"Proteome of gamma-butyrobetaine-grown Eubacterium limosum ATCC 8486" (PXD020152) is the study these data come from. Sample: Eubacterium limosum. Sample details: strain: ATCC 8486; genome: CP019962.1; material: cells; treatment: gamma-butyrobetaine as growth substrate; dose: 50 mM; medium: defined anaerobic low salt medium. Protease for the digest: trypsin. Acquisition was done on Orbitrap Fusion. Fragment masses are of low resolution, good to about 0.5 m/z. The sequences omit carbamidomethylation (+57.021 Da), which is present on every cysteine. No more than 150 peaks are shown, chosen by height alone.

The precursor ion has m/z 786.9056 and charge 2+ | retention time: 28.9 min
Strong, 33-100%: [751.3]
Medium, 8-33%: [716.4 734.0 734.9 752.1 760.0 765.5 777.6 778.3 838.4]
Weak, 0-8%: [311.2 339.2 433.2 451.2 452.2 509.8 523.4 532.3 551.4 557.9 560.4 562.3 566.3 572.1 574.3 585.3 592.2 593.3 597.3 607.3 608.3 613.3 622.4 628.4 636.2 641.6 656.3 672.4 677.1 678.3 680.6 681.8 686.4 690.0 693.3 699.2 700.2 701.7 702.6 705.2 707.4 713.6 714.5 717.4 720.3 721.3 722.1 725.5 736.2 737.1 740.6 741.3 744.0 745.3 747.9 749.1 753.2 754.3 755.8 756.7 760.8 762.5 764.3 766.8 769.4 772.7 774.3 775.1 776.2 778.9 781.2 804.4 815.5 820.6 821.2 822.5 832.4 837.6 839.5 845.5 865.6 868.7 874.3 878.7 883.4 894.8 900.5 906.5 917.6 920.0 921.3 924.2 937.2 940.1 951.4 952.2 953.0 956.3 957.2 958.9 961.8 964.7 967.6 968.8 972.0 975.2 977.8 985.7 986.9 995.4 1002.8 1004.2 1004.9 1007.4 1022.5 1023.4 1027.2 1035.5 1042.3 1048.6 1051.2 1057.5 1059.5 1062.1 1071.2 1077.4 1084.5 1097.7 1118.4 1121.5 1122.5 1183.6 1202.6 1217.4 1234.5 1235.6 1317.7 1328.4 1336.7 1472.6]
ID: VPAAIVALGNTDEM[+15.9949]R - 0.90
PTMs: oxidation on M14
Calculated monoisotopic mass: 1571.7977 Da
Cleavages seen: 5 of 14
Observed mass: 1571.797 Da
Stretches of unproven order: V1-V6, G9-T11, E13-R15
Annotated peaks: 566.3 -> y4, 838.4 -> y7, 951.4 -> y8, 1022.5 -> y9, 551.4 -> b6, 622.4 -> b7, 1122.5 -> b12, 777.6 -> parent-H2O^2+, 839.5 -> y7 iso1, 952.2 -> y8 iso1